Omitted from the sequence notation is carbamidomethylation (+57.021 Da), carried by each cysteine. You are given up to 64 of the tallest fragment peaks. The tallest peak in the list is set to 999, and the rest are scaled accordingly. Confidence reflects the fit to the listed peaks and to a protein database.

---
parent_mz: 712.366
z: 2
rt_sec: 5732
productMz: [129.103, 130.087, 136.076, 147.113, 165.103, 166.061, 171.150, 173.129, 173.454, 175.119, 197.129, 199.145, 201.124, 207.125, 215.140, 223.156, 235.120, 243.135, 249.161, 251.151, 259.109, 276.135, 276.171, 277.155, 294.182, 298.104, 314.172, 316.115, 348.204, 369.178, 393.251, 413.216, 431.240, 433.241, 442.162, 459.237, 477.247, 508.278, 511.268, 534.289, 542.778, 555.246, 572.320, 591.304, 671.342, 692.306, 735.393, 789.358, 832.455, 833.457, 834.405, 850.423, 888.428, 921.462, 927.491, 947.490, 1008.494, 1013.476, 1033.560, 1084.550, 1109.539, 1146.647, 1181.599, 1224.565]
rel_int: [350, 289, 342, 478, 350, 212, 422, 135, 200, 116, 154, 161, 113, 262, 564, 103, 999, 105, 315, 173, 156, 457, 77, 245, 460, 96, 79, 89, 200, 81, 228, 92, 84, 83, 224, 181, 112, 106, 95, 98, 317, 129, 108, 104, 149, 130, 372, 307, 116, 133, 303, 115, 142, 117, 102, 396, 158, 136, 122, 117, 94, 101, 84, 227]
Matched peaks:
mz,ion
147.113,y1 +K
294.182,y2 +F
393.251,y3 +V
508.278,y4 +D
671.342,y5 +Y
834.405,y6 +Y
947.490,y7 +L
1084.550,y8 +H
542.778,y8++
1181.599,y9 +P
591.304,y9++
243.135,b2 +EL
477.247,b4 +PH
129.103,y1-H2O
130.087,y1-NH3
276.171,y2-H2O
277.155,y2-NH3
459.237,b4-H2O
572.320,b5-H2O
1013.476,b8-H2O
215.140,a2
348.204,int. LPH
442.162,int. YYD
511.268,int. PHLY
555.246,int. LYYD
789.358,int. PHLYYD
136.076,imm(Y)
Assignment: ELPHLYYDVFK - secure
Chemical formula: C70H98N14O18 | Theoretical neutral mass: 1422.7184 Da | Bond coverage: 9 of 10 | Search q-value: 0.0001 | Protein: Uncharacterized protein (HMPREF0397_1321, D5RDN6) | Residues: 131-141 | Order not fixed by the main ion series: E1-L2
Probable co-eluting peptide: VVDTSADWFNIR [z=2] - y1 175.119, b2 199.145, b3 314.172, y5 735.393, y6 850.423, y7 921.462, y8 1008.494, y9 1109.539, y10 1224.565

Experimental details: The material is from Fusobacterium nucleatum subsp. nucleatum ATCC 23726. Conditions of this sample: strain: ATCC 23726; material: cells; genome: NZ_CP028109.1. Digest: trypsin. MS instrument: Orbitrap Fusion | fragmentation: HCD.